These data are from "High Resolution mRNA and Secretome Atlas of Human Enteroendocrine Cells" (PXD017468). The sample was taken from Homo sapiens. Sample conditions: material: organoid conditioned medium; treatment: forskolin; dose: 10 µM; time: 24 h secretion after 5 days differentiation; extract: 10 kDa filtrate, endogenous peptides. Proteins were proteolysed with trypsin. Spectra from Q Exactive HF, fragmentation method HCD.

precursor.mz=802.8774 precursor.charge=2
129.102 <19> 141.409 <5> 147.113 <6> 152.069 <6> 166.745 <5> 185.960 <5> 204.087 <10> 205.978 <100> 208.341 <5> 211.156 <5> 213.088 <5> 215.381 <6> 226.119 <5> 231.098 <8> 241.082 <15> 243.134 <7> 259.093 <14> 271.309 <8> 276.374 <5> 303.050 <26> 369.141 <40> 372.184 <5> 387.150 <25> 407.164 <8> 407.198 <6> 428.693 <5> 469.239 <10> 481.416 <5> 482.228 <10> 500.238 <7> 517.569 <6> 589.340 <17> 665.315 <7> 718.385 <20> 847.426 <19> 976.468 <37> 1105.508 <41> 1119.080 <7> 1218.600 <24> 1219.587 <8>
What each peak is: 147.113: y1, 589.340: y5, 718.385: y6, 847.426: y7, 976.468: y8, 1105.508: y9, 1218.600: y10, 259.093: b2, 387.150: b3, 500.238: b4, 129.102: y1-H2O, 665.315: y11-NH3 2+, 241.082: b2-H2O, 369.141: b3-H2O, 482.228: b4-H2O, 231.098: a2, 243.134: LE internal
Sequences that fit:
  EEQLEEEESARQK [firm]
Modified residues: none | Chemical formula: C64H105N19O29 | Mass error: +4.8 ppm | Share of listed intensity explained: 55% | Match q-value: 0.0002 | Source protein: Myosin-9 (MYH9, P35579) | Taxon: Homo sapiens